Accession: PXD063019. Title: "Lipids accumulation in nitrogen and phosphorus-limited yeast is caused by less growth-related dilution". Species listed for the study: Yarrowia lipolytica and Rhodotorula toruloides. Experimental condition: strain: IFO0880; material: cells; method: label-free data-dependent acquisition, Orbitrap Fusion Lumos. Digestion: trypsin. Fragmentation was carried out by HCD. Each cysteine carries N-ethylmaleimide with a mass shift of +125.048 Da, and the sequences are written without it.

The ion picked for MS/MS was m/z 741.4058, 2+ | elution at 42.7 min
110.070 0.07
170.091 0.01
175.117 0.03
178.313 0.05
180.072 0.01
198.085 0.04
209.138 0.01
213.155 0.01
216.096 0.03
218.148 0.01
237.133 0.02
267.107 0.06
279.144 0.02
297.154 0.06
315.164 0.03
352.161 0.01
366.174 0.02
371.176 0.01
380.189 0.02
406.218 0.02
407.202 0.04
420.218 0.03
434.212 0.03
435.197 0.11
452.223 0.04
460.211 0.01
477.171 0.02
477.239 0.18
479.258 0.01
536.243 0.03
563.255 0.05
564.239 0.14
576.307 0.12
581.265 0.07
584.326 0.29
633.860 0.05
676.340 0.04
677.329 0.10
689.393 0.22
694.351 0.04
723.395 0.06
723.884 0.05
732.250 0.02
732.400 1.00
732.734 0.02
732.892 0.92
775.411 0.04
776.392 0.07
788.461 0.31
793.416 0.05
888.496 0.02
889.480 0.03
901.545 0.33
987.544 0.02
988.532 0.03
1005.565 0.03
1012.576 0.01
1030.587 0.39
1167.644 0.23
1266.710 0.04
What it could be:
1. QSVHEIVLVGGSTR	99%
Theoretical neutral mass: 1480.7998 Da; Mass error: -1.9 ppm; Intensity explained: 93%; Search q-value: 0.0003; Measured neutral mass: 1480.797 Da; Residues the ladder does not order: Q1-S2, G11-T13
Peak assignments: p-H2O++ = 732.400, p-NH3++ = 732.892, y10 = 1030.587, y9 = 901.545, y8 = 788.461, y11++ = 584.326, y11 = 1167.644, y7 = 689.393, y5 = 477.239, b5-NH3 = 564.239, y6 = 576.307, b4-NH3 = 435.197, b6-NH3 = 677.329, b7-NH3 = 776.392, immonium H = 110.070, b5 = 581.265, b3-H2O = 297.154, HE internal = 267.107, b5-H2O = 563.255, y12++ = 633.860, b7 = 793.416, b6 = 694.351, y12 = 1266.710, b6-H2O = 676.340, b4 = 452.223, b2-H2O = 198.085, b7-H2O = 775.411, b8-NH3 = 889.480, b4-H2O = 434.212, b3 = 315.164, y4 = 420.218, b2 = 216.096, b9 = 1005.565, b9-NH3 = 988.532, y1 = 175.117, VHE internal = 366.174, HEI internal = 380.189, VH internal = 237.133, b8-H2O = 888.496, y10-H2O = 1012.576, y5-NH3 = 460.211, VHEI internal = 479.258, VH-CO internal = 209.138